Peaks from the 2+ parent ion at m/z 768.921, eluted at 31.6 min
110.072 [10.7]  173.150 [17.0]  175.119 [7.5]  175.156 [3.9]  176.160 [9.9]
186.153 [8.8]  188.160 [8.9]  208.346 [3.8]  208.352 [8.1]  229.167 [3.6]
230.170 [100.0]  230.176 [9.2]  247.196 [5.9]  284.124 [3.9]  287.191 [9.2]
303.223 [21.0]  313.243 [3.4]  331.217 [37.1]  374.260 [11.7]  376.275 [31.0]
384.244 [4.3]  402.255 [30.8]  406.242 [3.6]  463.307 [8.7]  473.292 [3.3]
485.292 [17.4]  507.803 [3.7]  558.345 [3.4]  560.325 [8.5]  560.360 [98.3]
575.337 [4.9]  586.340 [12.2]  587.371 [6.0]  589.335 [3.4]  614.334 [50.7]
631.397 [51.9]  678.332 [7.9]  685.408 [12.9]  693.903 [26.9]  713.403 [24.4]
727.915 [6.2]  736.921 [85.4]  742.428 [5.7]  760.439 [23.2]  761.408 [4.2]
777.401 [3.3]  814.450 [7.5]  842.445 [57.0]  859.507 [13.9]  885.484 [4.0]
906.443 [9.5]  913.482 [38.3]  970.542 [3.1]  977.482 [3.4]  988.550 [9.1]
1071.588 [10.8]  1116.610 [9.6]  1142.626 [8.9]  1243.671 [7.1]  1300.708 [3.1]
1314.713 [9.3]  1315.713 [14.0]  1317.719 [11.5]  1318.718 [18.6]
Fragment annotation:
  376.275 y1
  463.307 y2
  560.360 y3
  631.397 y4
  760.439 y5
  859.507 y6
  988.550 y7
  331.217 b1
  402.255 b2
  678.332 b4
  777.401 b5
  906.443 b6
  977.482 b7
  742.428 y5-H2O
  970.542 y7-H2O
  1071.588 y8-CH4SO
  1142.626 y9-CH4SO
  384.244 b2-H2O
  485.292 b3-CH4SO
  614.334 b4-CH4SO
  713.403 b5-CH4SO
  842.445 b6-CH4SO
  913.482 b7-CH4SO
  303.223 a1
  374.260 a2
  736.921 parent-CH4SO(2+)
  230.170 cleaved tag
Possible sequences:
* (tmt)-TAM(ox)EVEAPSK(tmt) - 0.99
PTMs: a TMT 6/10/11-plex tag on the N-terminus, oxidation on M3 and a TMT 6/10/11-plex tag on K10
Calculated mass: 1535.8271 Da
Protein match: Uncharacterized protein C11orf98 (C11orf98, E9PRG8)
Location: 84-93
Observed mass: 1535.827 Da

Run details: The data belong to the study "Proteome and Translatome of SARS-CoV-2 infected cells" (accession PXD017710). Material from Homo sapiens was analysed. The protease used was trypsin. Data were collected with HCD fragmentation on Q Exactive HF.